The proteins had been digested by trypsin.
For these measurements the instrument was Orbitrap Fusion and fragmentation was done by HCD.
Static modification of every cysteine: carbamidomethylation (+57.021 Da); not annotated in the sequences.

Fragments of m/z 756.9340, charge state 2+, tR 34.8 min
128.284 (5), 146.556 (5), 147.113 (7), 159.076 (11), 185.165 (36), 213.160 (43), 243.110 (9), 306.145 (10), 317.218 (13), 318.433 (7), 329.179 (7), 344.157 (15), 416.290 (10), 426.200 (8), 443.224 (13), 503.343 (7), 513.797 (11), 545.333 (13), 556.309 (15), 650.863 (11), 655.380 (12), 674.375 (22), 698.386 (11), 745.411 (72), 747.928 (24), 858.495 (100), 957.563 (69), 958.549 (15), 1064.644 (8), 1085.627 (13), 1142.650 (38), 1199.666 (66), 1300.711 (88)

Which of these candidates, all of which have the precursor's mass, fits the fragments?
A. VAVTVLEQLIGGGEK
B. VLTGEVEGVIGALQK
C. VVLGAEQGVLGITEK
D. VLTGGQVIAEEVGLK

D fits best.

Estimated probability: 99%
Peak labels: 147.113 -> y1, 159.076 -> int. TG, 185.165 -> a2, 213.160 -> b2, 243.110 -> int. GGQ, 317.218 -> y3, 344.157 -> int. TGGQ, 416.290 -> y4, 545.333 -> y5, 556.309 -> b6, 650.863 -> y13²⁺, 655.380 -> b7, 674.375 -> y6, 745.411 -> y7, 747.928 -> precursor-H2O²⁺, 858.495 -> y8, 957.563 -> y9, 1085.627 -> y10, 1142.650 -> y11, 1199.666 -> y12, 1300.711 -> y13